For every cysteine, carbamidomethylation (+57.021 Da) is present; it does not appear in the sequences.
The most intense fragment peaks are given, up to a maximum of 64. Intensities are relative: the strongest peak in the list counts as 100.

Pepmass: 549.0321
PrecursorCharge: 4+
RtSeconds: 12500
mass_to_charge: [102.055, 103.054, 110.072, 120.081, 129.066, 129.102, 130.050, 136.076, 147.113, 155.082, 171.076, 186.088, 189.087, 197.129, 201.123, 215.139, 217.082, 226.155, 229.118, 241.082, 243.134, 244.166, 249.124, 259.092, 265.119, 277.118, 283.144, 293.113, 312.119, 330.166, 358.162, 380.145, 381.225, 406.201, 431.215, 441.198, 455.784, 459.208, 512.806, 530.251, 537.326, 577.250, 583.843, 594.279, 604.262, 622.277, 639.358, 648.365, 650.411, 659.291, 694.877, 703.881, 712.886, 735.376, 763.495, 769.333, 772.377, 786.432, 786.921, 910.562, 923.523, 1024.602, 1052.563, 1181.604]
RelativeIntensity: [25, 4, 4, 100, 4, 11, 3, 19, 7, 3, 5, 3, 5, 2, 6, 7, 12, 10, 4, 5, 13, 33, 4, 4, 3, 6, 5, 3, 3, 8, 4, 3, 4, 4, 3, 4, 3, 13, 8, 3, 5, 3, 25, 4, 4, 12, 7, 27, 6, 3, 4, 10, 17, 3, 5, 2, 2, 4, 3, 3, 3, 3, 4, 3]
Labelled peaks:
y1 +K	147.11
y2 +P	244.17
y3 +H	381.23
y4 +R	537.33
y5 +L	650.41
y6 +L	763.50
y7 +F	910.56
y7 2+	455.78
y8 +N	1024.60
y8 2+	512.81
y10 2+ +AA	583.84
y11 2+ +E	648.37
y12 2+ +E	712.89
b2 +TD	217.08
b3 +L	330.17
b4 +E	459.21
b5 +Y	622.28
b6 +F	769.33
y1-H2O	129.10
y2-H2O	226.16
y11-H2O 2+	639.36
y12-H2O 2+	703.88
b4-H2O	441.20
b5-H2O	604.26
a2	189.09
a4	431.22
a5	594.28
internal AN	186.09
internal DL-CO	201.12
internal LE-CO	215.14
internal DL	229.12
internal EE-H2O	241.08
internal LE	243.13
internal FE-CO	249.12
internal EE	259.09
internal EY-CO	265.12
internal FE	277.12
internal EY	293.11
internal DLE	358.16
Imm-E	102.06
Imm-H	110.07
Imm-F	120.08
Imm-Y	136.08
Candidates: {"TDLEYFEEAANFLLRHPK": "99%"}
Modifications: none | Chemical formula: C101H149N25O30 | Calculated mass: 2192.0902 Da | Bonds covered: 15 of 17 | From protein: Bile acid-CoA:amino acid N-acyltransferase (BAAT, Q14032) | Organism: Homo sapiens | Measured neutral mass: 2192.099 Da

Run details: The sample material stems from Homo sapiens. How were the ions fragmented? By HCD.